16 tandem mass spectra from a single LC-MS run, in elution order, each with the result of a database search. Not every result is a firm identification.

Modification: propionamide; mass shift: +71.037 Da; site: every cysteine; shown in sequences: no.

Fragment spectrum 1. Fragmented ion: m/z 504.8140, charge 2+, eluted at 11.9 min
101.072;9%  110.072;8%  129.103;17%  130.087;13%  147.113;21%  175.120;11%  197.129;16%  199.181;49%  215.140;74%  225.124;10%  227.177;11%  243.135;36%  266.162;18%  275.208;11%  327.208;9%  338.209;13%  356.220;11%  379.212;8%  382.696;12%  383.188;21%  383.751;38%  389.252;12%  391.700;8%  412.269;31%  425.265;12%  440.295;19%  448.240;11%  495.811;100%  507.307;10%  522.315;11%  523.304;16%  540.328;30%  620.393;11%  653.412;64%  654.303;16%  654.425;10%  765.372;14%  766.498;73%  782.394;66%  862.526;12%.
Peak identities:
| m/z | ion |
|---|---|
| 147.113 | y1 +K |
| 275.208 | y2 +K |
| 412.269 | y3 +H |
| 540.328 | y4 +Q |
| 653.412 | y5 +L |
| 327.208 | y5++ |
| 766.498 | y6 +L |
| 383.751 | y6++ |
| 440.295 | y7++ +L |
| 243.135 | b2 +EL |
| 356.220 | b3 +L |
| 862.526 | b7 |
| 129.103 | y1-H2O |
| 130.087 | y1-NH3 |
| 522.315 | y4-H2O |
| 523.304 | y4-NH3 |
| 225.124 | b2-H2O |
| 338.209 | b3-H2O |
| 215.140 | a2 |
| 495.811 | prec-H2O++ |
| 199.181 | int(LL-CO) |
| 227.177 | int(LL) |
| 266.162 | int(HK) |
| 379.212 | int(LQH) |
| 507.307 | int(LQHK) |
| 101.072 | immonium Q |
| 110.072 | immonium H |
Matches:
#1 ELLLQHKK - 99%
Protein match: Cobalt-precorrin 3 C17-methyltransferase (SAMN02745219_00950, A0A1M6DKQ3)
Neutral mass: 1007.613 Da
Order taken from the database: none

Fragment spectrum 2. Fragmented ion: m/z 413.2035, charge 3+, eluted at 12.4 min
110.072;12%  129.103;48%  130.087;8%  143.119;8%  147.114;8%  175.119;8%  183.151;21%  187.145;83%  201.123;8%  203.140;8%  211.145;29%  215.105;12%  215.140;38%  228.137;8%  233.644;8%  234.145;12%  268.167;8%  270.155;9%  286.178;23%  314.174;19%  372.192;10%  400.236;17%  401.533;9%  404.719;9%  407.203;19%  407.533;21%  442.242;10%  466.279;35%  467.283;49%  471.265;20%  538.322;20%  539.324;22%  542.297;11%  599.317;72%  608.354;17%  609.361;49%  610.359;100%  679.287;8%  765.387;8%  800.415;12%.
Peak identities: no ion series assigned
Matches: no peptide assigned
Neutral mass: 1236.589 Da

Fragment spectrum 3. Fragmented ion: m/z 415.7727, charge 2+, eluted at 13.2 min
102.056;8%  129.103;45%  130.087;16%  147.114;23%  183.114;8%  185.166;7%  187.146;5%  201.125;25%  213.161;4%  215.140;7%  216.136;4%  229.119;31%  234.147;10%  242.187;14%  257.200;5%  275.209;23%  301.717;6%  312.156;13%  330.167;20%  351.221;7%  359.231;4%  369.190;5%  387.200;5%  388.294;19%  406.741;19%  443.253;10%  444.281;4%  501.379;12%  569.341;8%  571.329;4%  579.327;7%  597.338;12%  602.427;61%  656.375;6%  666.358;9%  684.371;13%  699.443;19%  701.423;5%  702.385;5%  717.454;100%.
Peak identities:
| m/z | ion |
|---|---|
| 147.114 | y1 +K |
| 275.209 | y2 +K |
| 388.294 | y3 +I |
| 501.379 | y4 +I |
| 602.427 | y5 +T |
| 301.717 | y5++ |
| 717.454 | y6 +D |
| 359.231 | y6++ |
| 229.119 | b2 +ID |
| 330.167 | b3 +T |
| 443.253 | b4 +I |
| 129.103 | y1-H2O |
| 130.087 | y1-NH3 |
| 257.200 | y2-H2O |
| 699.443 | y6-H2O |
| 312.156 | b3-H2O |
| 201.125 | a2 |
| 187.146 | int(TI-CO) |
| 215.140 | int(TI) |
| 242.187 | int(IK) |
Matches:
#1 IDTIIKK - 95%
Neutral mass: 829.531 Da
Order taken from the database: none

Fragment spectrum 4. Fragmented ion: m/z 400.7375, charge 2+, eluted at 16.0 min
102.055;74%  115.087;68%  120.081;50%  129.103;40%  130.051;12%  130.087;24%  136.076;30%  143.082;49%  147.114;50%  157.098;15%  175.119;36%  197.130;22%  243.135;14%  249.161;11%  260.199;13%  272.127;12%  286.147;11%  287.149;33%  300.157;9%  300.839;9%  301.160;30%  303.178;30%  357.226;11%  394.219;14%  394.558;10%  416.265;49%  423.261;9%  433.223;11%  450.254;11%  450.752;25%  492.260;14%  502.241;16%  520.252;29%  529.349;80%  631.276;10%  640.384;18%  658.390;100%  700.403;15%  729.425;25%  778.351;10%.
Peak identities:
| m/z | ion |
|---|---|
| 175.119 | y1 +R |
| 303.178 | y2 +Q |
| 416.265 | y3 +L |
| 529.349 | y4 +L |
| 658.390 | y5 +E |
| 729.425 | y6 +A |
| 143.082 | b2 +AA |
| 272.127 | b3 +E |
| 640.384 | y5-H2O |
| 115.087 | a2 |
| 243.135 | int(EL) |
| 102.055 | immonium E |
Matches:
#1 AAELLQR - 95%
Protein match: 4-diphosphocytidyl-2-C-methyl-D-erythritol kinase (ispE, A0A1M6CU04)
Neutral mass: 799.460 Da
Order taken from the database: none

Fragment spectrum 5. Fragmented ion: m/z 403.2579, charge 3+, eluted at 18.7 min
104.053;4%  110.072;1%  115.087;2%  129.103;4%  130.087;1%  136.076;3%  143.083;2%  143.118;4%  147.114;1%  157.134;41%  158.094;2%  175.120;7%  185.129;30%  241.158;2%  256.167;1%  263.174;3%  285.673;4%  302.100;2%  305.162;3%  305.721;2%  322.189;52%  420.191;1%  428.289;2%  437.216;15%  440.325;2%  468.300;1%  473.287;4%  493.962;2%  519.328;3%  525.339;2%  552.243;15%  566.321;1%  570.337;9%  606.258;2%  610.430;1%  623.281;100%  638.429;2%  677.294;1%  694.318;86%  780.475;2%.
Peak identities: no ion series assigned
Matches: not identified
Neutral mass: 1206.752 Da
Seems to contain ions of: LAADDFR [z=2] - y1 175.120, b2 185.129, b3 256.167, y2 322.189, y3 437.216, y4 552.243, y5 623.281, y6 694.318

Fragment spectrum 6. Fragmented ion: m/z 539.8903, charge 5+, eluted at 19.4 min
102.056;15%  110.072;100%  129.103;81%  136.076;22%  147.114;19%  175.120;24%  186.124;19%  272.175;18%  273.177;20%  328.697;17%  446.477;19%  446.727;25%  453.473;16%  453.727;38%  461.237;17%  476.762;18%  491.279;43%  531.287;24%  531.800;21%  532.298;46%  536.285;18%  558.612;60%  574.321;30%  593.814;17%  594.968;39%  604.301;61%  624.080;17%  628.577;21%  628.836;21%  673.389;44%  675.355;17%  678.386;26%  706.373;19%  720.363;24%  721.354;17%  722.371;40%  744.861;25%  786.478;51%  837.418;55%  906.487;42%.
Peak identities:
| m/z | ion |
|---|---|
| 147.114 | y1 +K |
| 461.237 | y4 +NAE |
| 574.321 | y5 +I |
| 673.389 | y6 +V |
| 786.478 | y7 +I |
| 186.124 | b2 +GK |
| 476.762 | b8++ |
| 593.814 | b10++ +PH |
| 837.418 | b15++ |
| 558.612 | b15+++ |
| 604.301 | b16+++ +H |
| 129.103 | y1-H2O |
| 536.285 | prec-H2O^5 |
| 102.056 | immonium E |
| 110.072 | immonium H |
Matches:
#1 GKHRPQFTPHVDTGDHVIVINAEK - 90%
Protein match: Large ribosomal subunit protein uL13 (rplM, A0A1M6GB11)
Neutral mass: 2694.415 Da
Order taken from the database: G1-K2, H3-T8, P9-H10, V11-D15, N21-E23

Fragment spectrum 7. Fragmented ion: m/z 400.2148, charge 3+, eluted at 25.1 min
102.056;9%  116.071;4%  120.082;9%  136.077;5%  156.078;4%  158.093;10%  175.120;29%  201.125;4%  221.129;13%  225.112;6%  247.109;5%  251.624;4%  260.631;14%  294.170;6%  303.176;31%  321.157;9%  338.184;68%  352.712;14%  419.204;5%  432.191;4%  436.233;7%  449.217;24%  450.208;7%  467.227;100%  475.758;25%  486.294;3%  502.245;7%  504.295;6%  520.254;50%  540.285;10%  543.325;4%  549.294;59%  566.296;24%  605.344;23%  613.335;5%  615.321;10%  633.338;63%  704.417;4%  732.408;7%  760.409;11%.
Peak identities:
| m/z | ion |
|---|---|
| 175.120 | y1 +R |
| 338.184 | y2 +Y |
| 467.227 | y3 +E |
| 566.296 | y4 +V |
| 475.758 | y7++ +RDL |
| 549.294 | y8++ +F |
| 520.254 | b4 |
| 260.631 | b4++ |
| 633.338 | b5 +L |
| 732.408 | b6 +V |
| 158.093 | y1-NH3 |
| 321.157 | y2-NH3 |
| 449.217 | y3-H2O |
| 225.112 | y3-H2O++ |
| 540.285 | y8-H2O++ |
| 502.245 | b4-H2O |
| 251.624 | b4-H2O++ |
| 221.129 | a2 |
| 605.344 | a5 |
| 704.417 | a6 |
| 419.204 | int(FRD) |
| 102.056 | immonium E |
| 120.082 | immonium F |
| 136.077 | immonium Y |
Matches:
#1 TFRDLVEYR - 99%
Protein match: DEAD/DEAH box helicase (GFC01_00860, A0A6N7INE7)
Neutral mass: 1197.623 Da
Order taken from the database: R3-D4

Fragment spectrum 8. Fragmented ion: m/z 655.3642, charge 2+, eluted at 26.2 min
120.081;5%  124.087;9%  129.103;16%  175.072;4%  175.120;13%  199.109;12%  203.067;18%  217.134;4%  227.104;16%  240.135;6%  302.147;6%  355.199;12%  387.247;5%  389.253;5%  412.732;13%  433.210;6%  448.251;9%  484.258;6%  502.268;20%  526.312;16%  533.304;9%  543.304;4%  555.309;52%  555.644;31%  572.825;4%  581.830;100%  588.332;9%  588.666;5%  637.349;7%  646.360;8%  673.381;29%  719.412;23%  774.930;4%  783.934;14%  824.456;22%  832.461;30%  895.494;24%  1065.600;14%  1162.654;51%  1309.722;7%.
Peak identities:
| m/z | ion |
|---|---|
| 175.120 | y1 +R |
| 824.456 | y7 |
| 412.732 | y7++ |
| 895.494 | y8 +A |
| 448.251 | y8++ |
| 1065.600 | y9 +K[+42.0106] |
| 533.304 | y9++ |
| 1162.654 | y10 +P |
| 581.830 | y10++ |
| 217.134 | a2 |
| 387.247 | a3 |
| 646.360 | prec-H2O++ |
| 1309.722 | prec |
| 120.081 | immonium F |
Matches:
#1 FPK[+42.0106]AMVGAYKR - 70%
Neutral mass: 1308.714 Da

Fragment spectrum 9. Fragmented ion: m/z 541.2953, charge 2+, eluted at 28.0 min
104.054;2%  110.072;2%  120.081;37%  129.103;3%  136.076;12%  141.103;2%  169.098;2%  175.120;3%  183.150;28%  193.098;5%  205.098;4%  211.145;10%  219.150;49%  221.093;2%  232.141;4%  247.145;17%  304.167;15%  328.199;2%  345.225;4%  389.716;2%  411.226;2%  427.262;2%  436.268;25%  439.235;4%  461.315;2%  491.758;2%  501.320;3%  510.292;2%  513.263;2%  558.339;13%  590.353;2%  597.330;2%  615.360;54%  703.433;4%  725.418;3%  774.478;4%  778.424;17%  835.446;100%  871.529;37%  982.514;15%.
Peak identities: no ion series assigned
Matches: no confident match
Neutral mass: 1080.576 Da

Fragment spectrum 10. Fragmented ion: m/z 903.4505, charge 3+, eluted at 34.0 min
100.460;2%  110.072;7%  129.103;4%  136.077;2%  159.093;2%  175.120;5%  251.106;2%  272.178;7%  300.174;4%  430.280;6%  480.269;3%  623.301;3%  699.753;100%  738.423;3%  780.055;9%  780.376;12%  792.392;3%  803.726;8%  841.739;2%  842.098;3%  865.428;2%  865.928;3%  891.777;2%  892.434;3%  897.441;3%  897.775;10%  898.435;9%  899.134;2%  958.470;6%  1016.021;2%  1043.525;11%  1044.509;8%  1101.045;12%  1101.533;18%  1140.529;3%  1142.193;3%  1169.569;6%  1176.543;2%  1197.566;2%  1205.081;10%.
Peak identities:
| m/z | ion |
|---|---|
| 175.120 | y1 +R |
| 430.280 | y4 +AAI |
| 865.428 | y15++ |
| 958.470 | y16++ +W |
| 1043.525 | y18++ +GL |
| 1101.045 | y19++ +D |
| 1169.569 | y20++ +H |
| 1205.081 | y21++ +A |
| 803.726 | y21+++ |
| 300.174 | b2 +WL |
| 623.301 | b5 +AHD |
| 272.178 | a2 |
| 897.441 | prec-H2O+++ |
| 897.775 | prec-NH3+++ |
| 110.072 | immonium H |
| 159.093 | immonium W |
| 865.928 | y15++ M+1 |
Matches:
#1 WLAHDGLWFQAVEREHGMDAAIR - 90%
Protein match: Cytosolic protein (GFC01_06780, A0A6N7IPJ2)
Neutral mass: 2707.330 Da
Order taken from the database: W1-L2, G6-L7, F9-D19, A20-I22

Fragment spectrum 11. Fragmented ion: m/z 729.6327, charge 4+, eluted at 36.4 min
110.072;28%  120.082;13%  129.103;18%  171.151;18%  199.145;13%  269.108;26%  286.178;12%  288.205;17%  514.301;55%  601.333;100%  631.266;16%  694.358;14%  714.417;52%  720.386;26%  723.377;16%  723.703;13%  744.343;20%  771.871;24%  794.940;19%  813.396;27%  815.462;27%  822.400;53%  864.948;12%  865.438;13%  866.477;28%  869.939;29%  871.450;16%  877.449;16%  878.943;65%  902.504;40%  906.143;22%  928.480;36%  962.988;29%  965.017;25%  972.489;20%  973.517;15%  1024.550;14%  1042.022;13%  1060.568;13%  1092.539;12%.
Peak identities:
| m/z | ion |
|---|---|
| 288.205 | y2 +LR |
| 514.301 | y4 +PE |
| 601.333 | y5 +S |
| 714.417 | y6 +L |
| 815.462 | y7 +T |
| 902.504 | y8 +S |
| 973.517 | y9 +A |
| 1060.568 | y10 +S |
| 269.108 | b2 +HM |
| 631.266 | b5 +YAQ |
| 744.343 | b6 +I |
| 771.871 | b13++ |
| 822.400 | b14++ +T |
| 878.943 | b15++ +L |
| 928.480 | b16++ +V |
| 813.396 | b14-H2O++ |
| 869.939 | b15-H2O++ |
| 962.988 | b17-H2O++ |
| 1042.022 | b19-H2O++ |
| 1092.539 | b20-H2O++ |
| 110.072 | immonium H |
Matches:
#1 HMYAQIIDDERGITLVSASTLSPELR - 99%
Protein match: Large ribosomal subunit protein uL18 (rplR, A0A1M6G9C2)
Neutral mass: 2914.502 Da
Order taken from the database: H1-M2, Y3-Q5, I7-I13, P23-E24, L25-R26

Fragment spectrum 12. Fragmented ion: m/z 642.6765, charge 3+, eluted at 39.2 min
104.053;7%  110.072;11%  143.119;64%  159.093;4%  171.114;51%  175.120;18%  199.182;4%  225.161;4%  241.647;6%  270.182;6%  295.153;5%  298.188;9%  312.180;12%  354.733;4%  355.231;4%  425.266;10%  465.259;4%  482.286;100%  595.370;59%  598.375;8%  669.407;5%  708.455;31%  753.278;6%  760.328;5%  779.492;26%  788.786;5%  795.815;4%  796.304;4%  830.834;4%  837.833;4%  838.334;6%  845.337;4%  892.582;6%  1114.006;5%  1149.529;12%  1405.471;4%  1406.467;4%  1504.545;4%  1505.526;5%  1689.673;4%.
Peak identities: no ion series assigned
Matches: no peptide assigned
Neutral mass: 1925.008 Da

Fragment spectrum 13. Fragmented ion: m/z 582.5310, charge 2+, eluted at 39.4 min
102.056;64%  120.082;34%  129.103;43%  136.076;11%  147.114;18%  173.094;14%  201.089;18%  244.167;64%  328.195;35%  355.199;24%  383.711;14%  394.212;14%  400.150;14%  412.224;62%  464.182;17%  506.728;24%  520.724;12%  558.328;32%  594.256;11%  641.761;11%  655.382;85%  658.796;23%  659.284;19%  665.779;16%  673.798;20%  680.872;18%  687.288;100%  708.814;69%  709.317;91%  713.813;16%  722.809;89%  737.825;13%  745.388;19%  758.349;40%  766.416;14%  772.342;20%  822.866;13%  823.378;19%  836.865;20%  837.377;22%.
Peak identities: no ion series assigned
Matches: no reliable match
Neutral mass: 1163.047 Da

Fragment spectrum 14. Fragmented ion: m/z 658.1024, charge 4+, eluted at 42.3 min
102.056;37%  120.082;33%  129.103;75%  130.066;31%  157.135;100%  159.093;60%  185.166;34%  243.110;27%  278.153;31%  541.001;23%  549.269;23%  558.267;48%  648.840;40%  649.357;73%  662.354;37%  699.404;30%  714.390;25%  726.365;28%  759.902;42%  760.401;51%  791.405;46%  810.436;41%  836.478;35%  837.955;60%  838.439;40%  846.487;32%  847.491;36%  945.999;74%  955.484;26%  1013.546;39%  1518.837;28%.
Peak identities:
| m/z | ion |
|---|---|
| 278.153 | y2 +MK |
| 549.269 | y5 +AAE |
| 662.354 | y6 +L |
| 791.405 | y7 +E |
| 759.902 | y14++ |
| 837.955 | y16++ +GV |
| 955.484 | b9 |
| 129.103 | y1-H2O |
| 102.056 | immonium E |
| 159.093 | immonium W |
| 760.401 | y14++ M+1 |
Matches:
#1 NGKVAIEGWGVTAEKNALELAAEMK - 90%
Protein match: 1-(5-phosphoribosyl)-5-[(5-phosphoribosylamino)methylideneamino] imidazole-4-carboxamide isomerase (hisA, A0A1M6IUJ5)
Neutral mass: 2628.380 Da
Order taken from the database: N1-W9, G10-V11, T12-L18, A21-E23, M24-K25

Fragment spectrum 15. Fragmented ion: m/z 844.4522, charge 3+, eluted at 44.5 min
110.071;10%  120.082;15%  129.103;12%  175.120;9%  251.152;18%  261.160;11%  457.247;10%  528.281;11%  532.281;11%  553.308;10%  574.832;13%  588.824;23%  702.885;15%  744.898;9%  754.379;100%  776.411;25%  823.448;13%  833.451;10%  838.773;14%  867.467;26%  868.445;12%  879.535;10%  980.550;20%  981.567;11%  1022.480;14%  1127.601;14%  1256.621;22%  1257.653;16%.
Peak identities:
| m/z | ion |
|---|---|
| 457.247 | y3 +YFK |
| 528.281 | y4 +A |
| 754.379 | y6 +PE |
| 867.467 | y7 +I |
| 980.550 | y8 +L |
| 1127.601 | y9 +M[+15.9949] |
| 1256.621 | y10 +E |
| 251.152 | b2 +HI |
| 553.308 | b10++ |
| 588.824 | b11++ +A |
| 702.885 | b13++ +VE |
| 776.411 | b14++ +M[+15.9949] |
| 129.103 | y1-H2O |
| 838.773 | prec-NH3+++ |
| 110.071 | immonium H |
| 120.082 | immonium F |
Matches:
#1 HIGKQALLDEAVEM[+15.9949]LIPEAYFK - 90%
Protein match: Trigger factor (tig, A0A1M6IYP4)
Neutral mass: 2530.335 Da
Order taken from the database: H1-I2, G3-E10, P17-E18, Y20-K22

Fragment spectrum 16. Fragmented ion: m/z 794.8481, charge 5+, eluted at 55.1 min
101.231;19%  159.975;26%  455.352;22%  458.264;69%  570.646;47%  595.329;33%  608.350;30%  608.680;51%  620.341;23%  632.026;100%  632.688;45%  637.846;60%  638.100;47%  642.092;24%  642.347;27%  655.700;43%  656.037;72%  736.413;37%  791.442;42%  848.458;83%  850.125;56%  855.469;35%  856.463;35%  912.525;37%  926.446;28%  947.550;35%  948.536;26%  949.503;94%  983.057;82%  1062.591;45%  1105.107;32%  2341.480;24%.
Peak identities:
| m/z | ion |
|---|---|
| 458.264 | y4 |
| 791.442 | y7 +GLY |
| 848.458 | y8 +G |
| 949.503 | y9 +T |
| 1062.591 | y10 +L |
| 855.469 | b17++ |
| 570.646 | b17+++ |
| 608.350 | b18+++ +L |
| 947.550 | b19++ +A |
| 632.026 | b19+++ |
| 983.057 | b20++ +A |
| 655.700 | b20+++ |
| 736.413 | b22+++ +LE |
| 608.680 | b18+++ M+1 |
| 656.037 | b20+++ M+1 |
Matches:
#1 RTADKAVILGGDRADVALAALETSTSVLILTGGLYPDVK - 90%
Protein match: DRTGG domain-containing protein (SAMN02745219_01242, A0A1M6EMC6)
Neutral mass: 3969.204 Da
Order taken from the database: R1-A17, L21-E22, T23-I29, G33-Y35, P36-K39

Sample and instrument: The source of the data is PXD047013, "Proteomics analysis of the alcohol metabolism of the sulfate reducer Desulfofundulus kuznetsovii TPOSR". The sample under study is from Desulfofundulus sp. TPOSR. The sample: strain: TPOSR (DSM 110707); genome: GCF_011393055.1; material: cells; treatment: lactate (20 mM) as electron donor; time: mid-exponential phase. Cleavage enzyme: trypsin. Mass spectrometer: Orbitrap Exploris 480. Fragmentation method: HCD.